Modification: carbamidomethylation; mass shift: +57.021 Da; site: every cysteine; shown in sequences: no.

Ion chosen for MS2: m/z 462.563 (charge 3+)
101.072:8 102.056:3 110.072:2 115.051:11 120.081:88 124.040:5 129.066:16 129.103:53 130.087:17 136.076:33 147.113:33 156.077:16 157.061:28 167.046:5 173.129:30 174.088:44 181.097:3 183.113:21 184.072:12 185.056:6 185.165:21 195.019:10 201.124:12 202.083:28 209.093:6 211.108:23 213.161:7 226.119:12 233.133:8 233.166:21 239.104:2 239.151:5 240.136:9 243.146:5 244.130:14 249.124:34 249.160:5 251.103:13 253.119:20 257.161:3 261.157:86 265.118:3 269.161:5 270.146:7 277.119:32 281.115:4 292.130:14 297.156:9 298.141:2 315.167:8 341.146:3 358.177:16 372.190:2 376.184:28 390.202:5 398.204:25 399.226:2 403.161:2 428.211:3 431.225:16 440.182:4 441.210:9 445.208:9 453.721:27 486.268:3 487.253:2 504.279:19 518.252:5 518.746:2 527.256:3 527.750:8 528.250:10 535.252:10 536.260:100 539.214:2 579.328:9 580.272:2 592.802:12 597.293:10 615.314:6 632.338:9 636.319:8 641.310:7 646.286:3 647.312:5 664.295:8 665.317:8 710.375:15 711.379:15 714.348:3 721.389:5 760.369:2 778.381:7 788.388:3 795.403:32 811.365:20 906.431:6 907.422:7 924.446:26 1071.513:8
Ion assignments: 147.113 y1 +K, 261.157 y2 +N, 376.184 y3 +N[Deamidated], 504.279 y4 +K, 632.338 y5 +Q, 795.403 y6 +Y, 398.204 y6++, 924.446 y7 +E, 1071.513 y8 +F, 536.260 y8++, 592.802 y9++ +L, 636.319 y10++ +S, 202.083 b2 +NS, 315.167 b3 +L, 129.103 y1-H2O, 130.087 y1-NH3, 243.146 y2-H2O, 244.130 y2-NH3, 486.268 y4-H2O, 487.253 y4-NH3, 615.314 y5-NH3, 778.381 y6-NH3, 906.431 y7-H2O, 907.422 y7-NH3, 453.721 y7-H2O++, 527.256 y8-H2O++, 527.750 y8-NH3++, 184.072 b2-H2O, 185.056 b2-NH3, 297.156 b3-H2O, 298.141 b3-NH3, 445.208 b4-NH3, 174.088 a2, 173.129 internal SL-CO, 183.113 internal SL-H2O, 201.124 internal SL, 249.124 internal FE-CO, 257.161 internal QK, 277.119 internal FE, 292.130 internal YQ, 372.190 internal QKN[Deamidated], 390.202 internal LFE, 440.182 internal FEY, 535.252 internal YQKN[Deamidated], 101.072 imm. Q, 102.056 imm. E, 120.081 imm. F, 136.076 imm. Y, 528.250 y8-NH3++ 13C
Best match: NSLFEYQKN[Deamidated]NK [98%]
Order not fixed by the main ion series: none

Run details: The biological material was derived from Homo sapiens. The protein sample was treated with trypsin for digestion. Peptide fragmentation: HCD.